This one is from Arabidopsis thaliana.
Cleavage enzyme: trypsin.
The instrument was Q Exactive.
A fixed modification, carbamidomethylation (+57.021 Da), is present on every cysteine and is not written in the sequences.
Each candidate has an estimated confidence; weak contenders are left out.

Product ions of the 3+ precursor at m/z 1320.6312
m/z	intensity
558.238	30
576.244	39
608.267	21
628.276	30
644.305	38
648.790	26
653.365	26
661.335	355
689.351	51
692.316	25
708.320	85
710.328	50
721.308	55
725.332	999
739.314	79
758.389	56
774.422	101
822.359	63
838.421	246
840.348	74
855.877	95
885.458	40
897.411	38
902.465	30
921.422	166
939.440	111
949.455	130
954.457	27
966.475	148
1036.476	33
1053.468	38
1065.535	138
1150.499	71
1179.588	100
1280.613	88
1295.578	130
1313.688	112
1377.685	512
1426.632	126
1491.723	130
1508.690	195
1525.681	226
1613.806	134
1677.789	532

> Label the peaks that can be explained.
{"628.276": "y5", "725.332": "y6", "838.421": "y7", "966.475": "y8", "1065.535": "y9", "1179.588": "y10", "1280.613": "y11", "1377.685": "y12", "689.351": "y12(2+)", "1491.723": "y13", "1677.789": "y15", "576.244": "b6", "739.314": "b7", "840.348": "b8", "939.440": "b9", "1053.468": "b10", "1295.578": "b12", "1426.632": "b13", "1525.681": "b14", "661.335": "y6-CH4SO", "774.422": "y7-CH4SO", "949.455": "y8-NH3", "1313.688": "y12-CH4SO", "1613.806": "y15-CH4SO", "558.238": "b6-H2O", "721.308": "b7-H2O", "822.359": "b8-H2O", "921.422": "b9-H2O", "1150.499": "b11-NH3", "653.365": "int(PTNVQL)"}

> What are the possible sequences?
MGGTTQYTVNNQMVNATLMNIADNPTNVQLPGM[Oxidation]YNK
Confidence: almost certain, 99%

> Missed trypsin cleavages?
No, none.

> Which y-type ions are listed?
y5, y6, y7, y8, y9, y10, y11, y12, y13 and y15.